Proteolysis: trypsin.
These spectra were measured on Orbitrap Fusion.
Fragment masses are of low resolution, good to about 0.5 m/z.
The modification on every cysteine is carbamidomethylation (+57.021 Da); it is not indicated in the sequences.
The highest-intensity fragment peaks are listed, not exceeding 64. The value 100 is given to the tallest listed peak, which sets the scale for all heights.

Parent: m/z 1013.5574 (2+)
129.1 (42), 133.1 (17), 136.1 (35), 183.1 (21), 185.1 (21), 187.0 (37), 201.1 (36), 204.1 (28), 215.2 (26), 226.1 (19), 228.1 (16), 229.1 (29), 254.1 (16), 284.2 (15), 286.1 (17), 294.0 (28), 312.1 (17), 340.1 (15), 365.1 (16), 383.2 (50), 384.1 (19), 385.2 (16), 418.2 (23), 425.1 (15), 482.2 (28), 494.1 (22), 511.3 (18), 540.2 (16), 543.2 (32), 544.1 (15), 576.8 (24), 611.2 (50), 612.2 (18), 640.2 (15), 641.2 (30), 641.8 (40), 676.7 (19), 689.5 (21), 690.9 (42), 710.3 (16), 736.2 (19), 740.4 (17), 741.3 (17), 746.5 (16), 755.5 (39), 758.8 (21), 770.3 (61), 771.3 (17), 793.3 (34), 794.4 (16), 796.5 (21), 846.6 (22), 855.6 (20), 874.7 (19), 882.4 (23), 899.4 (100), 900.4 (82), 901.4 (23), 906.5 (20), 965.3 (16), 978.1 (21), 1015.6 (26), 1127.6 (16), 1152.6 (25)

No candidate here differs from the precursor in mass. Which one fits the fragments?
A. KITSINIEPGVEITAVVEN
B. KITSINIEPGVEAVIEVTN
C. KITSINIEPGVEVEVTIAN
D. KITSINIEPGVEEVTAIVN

The answer is C. Compare the matched b and y ions: 9 for A, 10 for B, 14 for C and 10 for D.

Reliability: 99%
Fragment matches:
m/z 133.1: y1
m/z 204.1: y2
m/z 418.2: y4
m/z 1127.6: y11
m/z 543.2: b5
m/z 770.3: b7
m/z 899.4: b8
m/z 1152.6: b11
m/z 690.9: b13^2
m/z 755.5: b14^2
m/z 640.2: b6-17
m/z 882.4: b8-17
m/z 544.1: b5 M+1
m/z 771.3: b7 M+1